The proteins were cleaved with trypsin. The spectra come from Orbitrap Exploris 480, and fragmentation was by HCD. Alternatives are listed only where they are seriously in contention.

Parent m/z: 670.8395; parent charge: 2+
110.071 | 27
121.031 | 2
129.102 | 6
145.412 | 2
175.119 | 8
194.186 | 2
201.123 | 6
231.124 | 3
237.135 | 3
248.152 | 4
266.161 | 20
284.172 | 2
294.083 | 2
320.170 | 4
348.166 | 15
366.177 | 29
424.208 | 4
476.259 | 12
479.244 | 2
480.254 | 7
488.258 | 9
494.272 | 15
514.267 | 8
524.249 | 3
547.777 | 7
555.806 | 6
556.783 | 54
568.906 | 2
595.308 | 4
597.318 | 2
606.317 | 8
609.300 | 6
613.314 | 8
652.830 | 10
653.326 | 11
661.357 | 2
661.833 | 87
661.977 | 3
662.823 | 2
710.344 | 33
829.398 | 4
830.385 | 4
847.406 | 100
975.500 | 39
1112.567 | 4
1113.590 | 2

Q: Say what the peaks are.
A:
mz,ion
110.07,immonium H
175.12,y1
201.12,a2
237.14,internal-VH
266.16,internal-HK
348.17,b3-H2O
366.18,b3
424.21,y7++
476.26,b4-H2O
479.24,y8-H2O++
480.25,y4
488.26,y8++
494.27,b4
547.78,y9-H2O++
556.78,y9++
597.32,y10-H2O++
606.32,y10++
609.30,y5
661.83,p-H2O++
710.34,y6
829.40,y7-H2O
830.39,y7-NH3
847.41,y7
975.50,y8
1112.57,y9

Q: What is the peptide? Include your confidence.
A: EVHKHTESFAR
Estimated probability: 99%